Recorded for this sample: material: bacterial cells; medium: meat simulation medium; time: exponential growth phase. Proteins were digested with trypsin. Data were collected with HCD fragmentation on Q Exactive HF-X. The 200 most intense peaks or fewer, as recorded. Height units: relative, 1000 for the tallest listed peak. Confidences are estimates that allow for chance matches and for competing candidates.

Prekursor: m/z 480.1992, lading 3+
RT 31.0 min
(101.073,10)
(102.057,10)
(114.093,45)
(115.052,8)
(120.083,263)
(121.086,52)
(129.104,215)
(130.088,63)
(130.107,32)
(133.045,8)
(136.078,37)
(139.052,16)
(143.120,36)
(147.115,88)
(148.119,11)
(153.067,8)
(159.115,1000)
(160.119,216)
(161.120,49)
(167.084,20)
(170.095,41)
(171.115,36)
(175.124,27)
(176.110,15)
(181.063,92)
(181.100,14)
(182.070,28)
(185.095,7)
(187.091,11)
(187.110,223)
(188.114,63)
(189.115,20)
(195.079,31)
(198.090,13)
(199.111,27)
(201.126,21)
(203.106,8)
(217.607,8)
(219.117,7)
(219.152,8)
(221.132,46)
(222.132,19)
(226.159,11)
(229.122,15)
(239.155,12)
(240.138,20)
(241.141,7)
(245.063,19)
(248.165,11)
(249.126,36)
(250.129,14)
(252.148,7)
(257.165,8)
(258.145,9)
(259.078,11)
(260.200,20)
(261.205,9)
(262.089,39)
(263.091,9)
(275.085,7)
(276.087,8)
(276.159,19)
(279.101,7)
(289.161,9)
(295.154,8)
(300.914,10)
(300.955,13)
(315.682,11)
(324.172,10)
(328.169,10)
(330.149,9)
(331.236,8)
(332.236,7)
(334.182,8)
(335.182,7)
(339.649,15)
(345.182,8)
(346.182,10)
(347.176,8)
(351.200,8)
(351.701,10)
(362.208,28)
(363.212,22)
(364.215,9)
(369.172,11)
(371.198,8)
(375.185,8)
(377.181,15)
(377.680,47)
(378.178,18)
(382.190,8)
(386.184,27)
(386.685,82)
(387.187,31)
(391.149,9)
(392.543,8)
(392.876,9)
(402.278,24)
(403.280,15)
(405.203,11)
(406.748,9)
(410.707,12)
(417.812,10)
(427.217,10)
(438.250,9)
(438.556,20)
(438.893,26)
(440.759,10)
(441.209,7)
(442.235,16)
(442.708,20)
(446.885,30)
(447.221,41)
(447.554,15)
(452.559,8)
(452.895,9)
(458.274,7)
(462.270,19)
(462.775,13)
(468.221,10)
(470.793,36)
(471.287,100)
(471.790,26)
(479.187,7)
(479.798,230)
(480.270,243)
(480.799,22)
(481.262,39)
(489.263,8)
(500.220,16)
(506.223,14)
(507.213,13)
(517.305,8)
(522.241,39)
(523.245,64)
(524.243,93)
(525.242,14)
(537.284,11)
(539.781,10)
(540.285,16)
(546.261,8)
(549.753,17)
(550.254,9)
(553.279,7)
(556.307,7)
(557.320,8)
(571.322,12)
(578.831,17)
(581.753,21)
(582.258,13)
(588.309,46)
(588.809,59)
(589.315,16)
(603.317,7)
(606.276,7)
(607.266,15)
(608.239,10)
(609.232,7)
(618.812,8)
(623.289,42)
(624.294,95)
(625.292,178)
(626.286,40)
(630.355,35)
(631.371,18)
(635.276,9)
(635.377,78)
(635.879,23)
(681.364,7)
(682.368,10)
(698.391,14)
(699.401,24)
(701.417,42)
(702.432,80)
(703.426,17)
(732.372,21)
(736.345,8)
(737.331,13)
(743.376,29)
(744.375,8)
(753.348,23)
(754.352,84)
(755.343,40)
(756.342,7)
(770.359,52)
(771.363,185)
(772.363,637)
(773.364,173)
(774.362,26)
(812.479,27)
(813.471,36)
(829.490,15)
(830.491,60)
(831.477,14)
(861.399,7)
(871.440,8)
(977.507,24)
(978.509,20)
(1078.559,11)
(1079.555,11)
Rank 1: EM[Oxidation]YDFM[Oxidation]DKGDR 90%
Mods: oxidation on M2 and oxidation on M6 | Elemental formula: C59H87N15O23S2 | Bond coverage: 6 of 10 | Source protein: Histidine--tRNA ligase (hisS, A0AAW9JWI3) | Position in protein: 64-74 | Measured neutral mass: 1437.576 Da | Stretches of unproven order: E1-M2, M6-K8, G9-D10
Fragment assignments: 102.057: a1; 120.083: imm F; 121.086: imm F iso1; 136.078: imm Y; 175.124: y1; 259.078: b2-18; 330.149: y3-17; 347.176: y3; 369.172: y6^2; 410.707: y7-64^2; 442.708: y7^2; 468.221: y8-64^2; 500.220: y8^2; 549.753: y9-64^2; 550.254: y9-64^2 iso1; 581.753: y9^2; 582.258: y9^2 iso1; 737.331: y6